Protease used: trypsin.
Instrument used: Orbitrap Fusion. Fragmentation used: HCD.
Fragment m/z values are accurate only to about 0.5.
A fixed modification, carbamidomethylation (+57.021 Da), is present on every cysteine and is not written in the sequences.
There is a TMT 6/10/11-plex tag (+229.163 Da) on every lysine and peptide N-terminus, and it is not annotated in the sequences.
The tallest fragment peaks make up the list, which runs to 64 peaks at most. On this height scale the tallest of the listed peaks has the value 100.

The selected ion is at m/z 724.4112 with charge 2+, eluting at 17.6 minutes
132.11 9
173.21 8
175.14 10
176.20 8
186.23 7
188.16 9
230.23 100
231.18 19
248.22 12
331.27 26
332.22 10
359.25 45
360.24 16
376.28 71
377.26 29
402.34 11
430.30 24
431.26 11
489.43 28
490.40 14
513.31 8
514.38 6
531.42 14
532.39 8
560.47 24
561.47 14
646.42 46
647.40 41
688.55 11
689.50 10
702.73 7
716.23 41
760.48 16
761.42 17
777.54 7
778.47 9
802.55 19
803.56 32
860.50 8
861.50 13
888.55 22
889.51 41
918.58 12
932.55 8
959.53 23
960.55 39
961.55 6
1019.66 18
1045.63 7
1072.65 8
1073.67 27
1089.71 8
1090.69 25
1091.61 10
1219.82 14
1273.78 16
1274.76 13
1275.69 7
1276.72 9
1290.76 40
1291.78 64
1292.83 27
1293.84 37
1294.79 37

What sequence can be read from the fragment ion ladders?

Precursor: m/z 724.4112; charge: 2+; neutral mass: 1446.808 Da.

y ladder (C-terminus first), start = water + proton (19.018):
y1 376.28: +357.26 = K(+229.16)
y2 489.43: +113.15 = L/I
y3 560.47: +71.04 = A
y4 688.55: +128.08 = Q
y5 802.55: +114.00 = N
y? 1089.71: +287.16 = a gap that may be M + R, or T + W (this step gives no order)
Mass difference, last y ion to MH+: 358.11 = E with the terminal +229.16

With a proton (1.007) as the starting point, the b ladder from the N-terminus reads:
b1 359.25: +358.24 = E with the terminal +229.16
b2 430.30: +71.05 = A
b3 531.42: +101.12 = T
b4 646.42: +115.00 = D
b5 760.48: +114.06 = N
b6 888.55: +128.07 = Q
b7 959.53: +70.98 = A
Between the last b ion and the whole peptide (MH+ - H2O): 470.27 = a gap that may be K(+229.16) + L/I (this step gives no order)

The peptide assignment is EATDNQAIK, for which the calculated mass is 1446.808 Da. The masses do not tell L from I, so that choice is not read from the ladders.

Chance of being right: 99%
Labelled peaks: a1 at 331.27, b1 at 359.25, y1 at 376.28, a2 at 402.34, b2 at 430.30, y2 at 489.43, b3-H2O at 513.31, b3 at 531.42, y3 at 560.47, b4 at 646.42, y4 at 688.55, b5 at 760.48, y5 at 802.55, a6 at 860.50, b6 at 888.55, b7 at 959.53, y8 at 1089.71